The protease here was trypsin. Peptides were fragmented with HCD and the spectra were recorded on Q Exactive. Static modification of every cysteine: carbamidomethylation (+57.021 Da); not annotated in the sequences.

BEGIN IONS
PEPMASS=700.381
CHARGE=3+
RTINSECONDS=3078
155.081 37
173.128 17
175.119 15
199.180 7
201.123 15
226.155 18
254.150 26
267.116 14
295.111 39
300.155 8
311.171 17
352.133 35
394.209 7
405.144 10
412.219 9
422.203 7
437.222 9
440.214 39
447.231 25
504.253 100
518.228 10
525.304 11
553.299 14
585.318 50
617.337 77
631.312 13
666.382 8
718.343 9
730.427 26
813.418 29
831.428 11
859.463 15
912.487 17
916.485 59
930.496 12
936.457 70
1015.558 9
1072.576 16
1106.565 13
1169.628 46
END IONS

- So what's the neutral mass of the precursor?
  That works out to 2098.121 Da: (m/z − 1.00728) × 3.

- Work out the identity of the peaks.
  155.081: internal PG
173.128: a2
175.119: y1
201.123: b2
254.150: b3-H2O
300.155: internal GEI
311.171: internal PGVG
405.144: internal AAM(+15.99)D
440.214: internal PGVGE
447.231: y4
504.253: y5
553.299: internal PGVGEI
585.318: y12²⁺
617.337: y6
718.343: b7
730.427: y7
813.418: b8-H2O
831.428: b8
859.463: y8
912.487: b9-H2O
916.485: y9
930.496: b9
1015.558: y10
1072.576: y11
1169.628: y12

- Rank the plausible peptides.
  {"TVAAM(+15.99)DLLVPGVGEIIGGSQR": "firm"}

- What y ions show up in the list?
  y1, y4, y5, y6, y7, y8, y9, y10, y11 and y12.